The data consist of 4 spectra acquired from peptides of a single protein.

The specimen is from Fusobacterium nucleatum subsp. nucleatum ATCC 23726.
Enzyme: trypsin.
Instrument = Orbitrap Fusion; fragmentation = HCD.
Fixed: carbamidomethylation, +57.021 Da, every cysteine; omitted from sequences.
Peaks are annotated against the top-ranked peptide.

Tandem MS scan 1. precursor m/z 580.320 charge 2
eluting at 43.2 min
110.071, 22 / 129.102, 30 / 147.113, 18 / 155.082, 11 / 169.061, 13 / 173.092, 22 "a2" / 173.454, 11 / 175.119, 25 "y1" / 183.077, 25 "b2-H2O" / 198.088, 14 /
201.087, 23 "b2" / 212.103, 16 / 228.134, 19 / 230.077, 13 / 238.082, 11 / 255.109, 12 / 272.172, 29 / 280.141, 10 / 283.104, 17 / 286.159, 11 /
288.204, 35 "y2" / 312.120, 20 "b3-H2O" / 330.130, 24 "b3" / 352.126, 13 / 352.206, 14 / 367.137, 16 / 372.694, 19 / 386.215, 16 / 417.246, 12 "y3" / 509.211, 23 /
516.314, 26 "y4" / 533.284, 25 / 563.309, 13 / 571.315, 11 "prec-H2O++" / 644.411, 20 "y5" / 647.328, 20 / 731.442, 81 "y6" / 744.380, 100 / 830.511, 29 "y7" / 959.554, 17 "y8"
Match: EAEVSKVEIR (confidence 99%)
Probable co-eluting peptide: EGGGDPNFNPR (2+), giving y2 272.172, y3 386.215, y4 533.284, y5 647.328, y6 744.380

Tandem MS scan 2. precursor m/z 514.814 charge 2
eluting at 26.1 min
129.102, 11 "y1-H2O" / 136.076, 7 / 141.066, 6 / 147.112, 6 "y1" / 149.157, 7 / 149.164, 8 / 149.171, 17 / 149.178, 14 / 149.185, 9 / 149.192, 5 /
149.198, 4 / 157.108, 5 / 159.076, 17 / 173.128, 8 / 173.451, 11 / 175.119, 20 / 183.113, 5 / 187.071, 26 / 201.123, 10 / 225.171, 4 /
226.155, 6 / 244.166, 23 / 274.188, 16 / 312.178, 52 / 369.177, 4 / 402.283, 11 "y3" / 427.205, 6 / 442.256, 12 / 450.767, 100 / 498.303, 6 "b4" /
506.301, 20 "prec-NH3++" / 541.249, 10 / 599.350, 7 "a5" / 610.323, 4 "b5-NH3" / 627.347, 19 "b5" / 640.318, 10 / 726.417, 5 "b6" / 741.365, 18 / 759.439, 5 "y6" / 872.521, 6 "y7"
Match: RIVEEVRK (confidence 99%)

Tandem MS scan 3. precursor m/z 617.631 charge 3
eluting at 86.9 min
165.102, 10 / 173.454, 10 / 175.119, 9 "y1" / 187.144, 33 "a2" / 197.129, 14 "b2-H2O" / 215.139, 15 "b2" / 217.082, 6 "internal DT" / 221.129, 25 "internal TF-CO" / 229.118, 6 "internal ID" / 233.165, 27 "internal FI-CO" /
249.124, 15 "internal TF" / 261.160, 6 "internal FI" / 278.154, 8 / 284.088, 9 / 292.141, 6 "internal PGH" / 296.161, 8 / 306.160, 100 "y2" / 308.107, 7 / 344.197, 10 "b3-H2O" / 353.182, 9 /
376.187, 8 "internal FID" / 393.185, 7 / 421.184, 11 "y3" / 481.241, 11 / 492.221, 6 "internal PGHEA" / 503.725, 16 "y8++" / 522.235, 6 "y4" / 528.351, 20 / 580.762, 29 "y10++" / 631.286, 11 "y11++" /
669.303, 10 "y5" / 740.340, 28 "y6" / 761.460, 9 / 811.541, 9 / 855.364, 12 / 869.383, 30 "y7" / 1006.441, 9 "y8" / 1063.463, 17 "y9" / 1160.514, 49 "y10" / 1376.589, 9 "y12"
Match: ITFIDTPGHEAFTDMR (confidence 99%)

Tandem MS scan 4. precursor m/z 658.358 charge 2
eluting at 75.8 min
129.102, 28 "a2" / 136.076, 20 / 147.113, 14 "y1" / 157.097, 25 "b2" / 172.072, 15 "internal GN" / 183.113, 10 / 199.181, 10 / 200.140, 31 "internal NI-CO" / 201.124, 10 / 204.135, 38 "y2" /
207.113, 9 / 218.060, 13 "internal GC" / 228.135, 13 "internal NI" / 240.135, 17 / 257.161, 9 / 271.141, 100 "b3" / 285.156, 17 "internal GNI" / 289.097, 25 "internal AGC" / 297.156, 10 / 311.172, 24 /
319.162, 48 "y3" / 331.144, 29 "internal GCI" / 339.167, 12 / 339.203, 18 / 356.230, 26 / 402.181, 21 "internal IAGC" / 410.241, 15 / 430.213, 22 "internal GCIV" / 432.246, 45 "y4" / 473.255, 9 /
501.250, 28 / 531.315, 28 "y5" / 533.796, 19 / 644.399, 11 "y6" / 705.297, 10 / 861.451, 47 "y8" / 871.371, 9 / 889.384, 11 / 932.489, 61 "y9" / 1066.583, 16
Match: VGNIAGCIVIDGK (confidence 99%)

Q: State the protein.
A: Translation initiation factor IF-2 (infB, Q8R5Z1).

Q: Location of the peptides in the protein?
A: ITFIDTPGHEAFTDMR (288-303), RIVEEVRK (500-507), EAEVSKVEIR (604-613), VGNIAGCIVIDGK (656-668).

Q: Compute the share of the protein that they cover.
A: They account for 47 of the protein's 737 residues (6%).